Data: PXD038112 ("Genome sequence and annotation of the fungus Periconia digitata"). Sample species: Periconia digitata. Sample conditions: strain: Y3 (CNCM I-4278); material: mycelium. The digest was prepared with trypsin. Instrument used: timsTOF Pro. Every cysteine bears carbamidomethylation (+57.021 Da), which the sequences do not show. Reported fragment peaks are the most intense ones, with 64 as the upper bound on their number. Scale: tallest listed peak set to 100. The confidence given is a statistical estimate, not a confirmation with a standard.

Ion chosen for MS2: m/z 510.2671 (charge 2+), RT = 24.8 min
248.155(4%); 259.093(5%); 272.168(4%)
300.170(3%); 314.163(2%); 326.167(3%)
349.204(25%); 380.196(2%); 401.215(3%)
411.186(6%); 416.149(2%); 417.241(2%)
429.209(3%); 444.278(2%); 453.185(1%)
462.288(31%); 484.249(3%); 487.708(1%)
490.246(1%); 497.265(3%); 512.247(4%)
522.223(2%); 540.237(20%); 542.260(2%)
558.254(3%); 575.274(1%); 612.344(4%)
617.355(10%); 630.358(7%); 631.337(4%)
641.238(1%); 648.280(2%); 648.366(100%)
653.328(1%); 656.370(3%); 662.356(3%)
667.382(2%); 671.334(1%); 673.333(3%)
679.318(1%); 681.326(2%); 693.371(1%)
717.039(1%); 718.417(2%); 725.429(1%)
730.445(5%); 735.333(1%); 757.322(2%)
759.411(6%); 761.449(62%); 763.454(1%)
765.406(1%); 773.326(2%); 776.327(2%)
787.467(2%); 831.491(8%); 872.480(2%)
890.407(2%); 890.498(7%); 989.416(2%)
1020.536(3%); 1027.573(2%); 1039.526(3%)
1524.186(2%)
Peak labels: 248.155 [y2+], 349.204 [y3+], 462.288 [y4+], 648.366 [y5+], 761.449 [y6+], 890.498 [y7+], 259.093 [b2+], 558.254 [b4+], 671.334 [b5+], 444.278 [y4-H2O+], 630.358 [y5-H2O+], 631.337 [y5-NH3+], 872.480 [y7-H2O+], 540.237 [b4-H2O+], 653.328 [b5-H2O+], 300.170 [int(IW)], 401.215 [int(WIT)], 429.209 [int(EIW)]
Rank 1: EEIWITTK - 99%
Formula: C47H74N10O15 | Mass error: -13.6 ppm | Intensity explained: 70% | Bonds covered: 6 of 7 | Protein match: NADP-dependent oxidoreductase domain-containing protein (PDIGIT_LOCUS15734, A0A9W4UUD7) | Position in protein: 139-146 | Organism: Periconia digitata